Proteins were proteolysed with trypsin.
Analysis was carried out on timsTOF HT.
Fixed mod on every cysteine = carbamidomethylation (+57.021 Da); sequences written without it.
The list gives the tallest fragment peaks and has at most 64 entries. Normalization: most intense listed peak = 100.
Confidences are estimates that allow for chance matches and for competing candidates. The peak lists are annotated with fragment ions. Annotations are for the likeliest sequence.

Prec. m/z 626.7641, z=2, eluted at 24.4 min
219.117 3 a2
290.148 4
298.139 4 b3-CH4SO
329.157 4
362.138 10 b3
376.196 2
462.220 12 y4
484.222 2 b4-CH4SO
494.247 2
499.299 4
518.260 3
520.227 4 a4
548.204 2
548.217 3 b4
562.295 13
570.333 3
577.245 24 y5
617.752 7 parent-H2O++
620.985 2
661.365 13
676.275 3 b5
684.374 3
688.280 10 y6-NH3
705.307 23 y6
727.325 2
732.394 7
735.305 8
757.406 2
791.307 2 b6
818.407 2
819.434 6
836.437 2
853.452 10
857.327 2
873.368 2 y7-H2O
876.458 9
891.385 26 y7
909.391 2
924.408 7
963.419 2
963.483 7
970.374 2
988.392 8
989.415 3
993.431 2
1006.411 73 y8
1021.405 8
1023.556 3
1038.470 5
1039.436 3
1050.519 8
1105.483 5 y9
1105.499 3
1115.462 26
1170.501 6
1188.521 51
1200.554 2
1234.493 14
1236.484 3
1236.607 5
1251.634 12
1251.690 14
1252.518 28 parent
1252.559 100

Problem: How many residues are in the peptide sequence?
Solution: The peptide has 10 residues.

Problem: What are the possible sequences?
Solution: {"M[+15.9949]VDWQDGEEK": "99%"}

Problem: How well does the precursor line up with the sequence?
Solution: Error in ppm: +4.7 (calculated m/z 626.7612).

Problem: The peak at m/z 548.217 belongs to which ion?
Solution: For m/z 548.217, the assignment is b4: the first 4 residues (MVDW), charge 1+.